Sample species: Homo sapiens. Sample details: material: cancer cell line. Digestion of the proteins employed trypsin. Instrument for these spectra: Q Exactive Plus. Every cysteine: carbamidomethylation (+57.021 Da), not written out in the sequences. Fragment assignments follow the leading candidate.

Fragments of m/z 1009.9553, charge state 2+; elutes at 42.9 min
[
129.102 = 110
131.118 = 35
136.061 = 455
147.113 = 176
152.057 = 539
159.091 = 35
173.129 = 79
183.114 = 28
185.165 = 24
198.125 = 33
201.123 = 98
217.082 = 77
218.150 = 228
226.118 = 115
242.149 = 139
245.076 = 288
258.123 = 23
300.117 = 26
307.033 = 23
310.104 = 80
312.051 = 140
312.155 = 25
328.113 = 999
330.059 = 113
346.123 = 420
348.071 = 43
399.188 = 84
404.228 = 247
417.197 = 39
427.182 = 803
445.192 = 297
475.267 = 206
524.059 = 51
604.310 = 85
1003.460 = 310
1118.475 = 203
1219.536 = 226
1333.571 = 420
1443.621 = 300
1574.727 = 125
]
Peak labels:
y1 +K 147.113
y2 +A 218.150
y3 +W 404.228
y4 +A 475.267
y5 +E 604.310
y9 1003.460
y10 +D 1118.475
y11 +T 1219.536
y12 +N 1333.571
y14 +IQ 1574.727
b2 +DQ(+0.98) 245.076
b3 +T 346.123
b4 +V 445.192
y1-H2O 129.102
y2-NH3 201.123
y13-H2O 1443.621
b3-H2O 328.113
b4-H2O 427.182
a2 217.082
a4 417.197
IQ internal 242.149
AW internal 258.123
imm. W 159.091
Best candidate: DQ(+0.98)TVIQNTDGNNNEAWAK
Estimated probability: 98%
Runners-up: none close
Chemical formula: C83H127N25O34
Theoretical neutral mass: 2017.8977 Da
Precursor error: -0.8 ppm
Matched intensity: 76%
Source protein: Serotransferrin (TF, Q29443)
Organism: Bos taurus
Observed mass: 2017.896 Da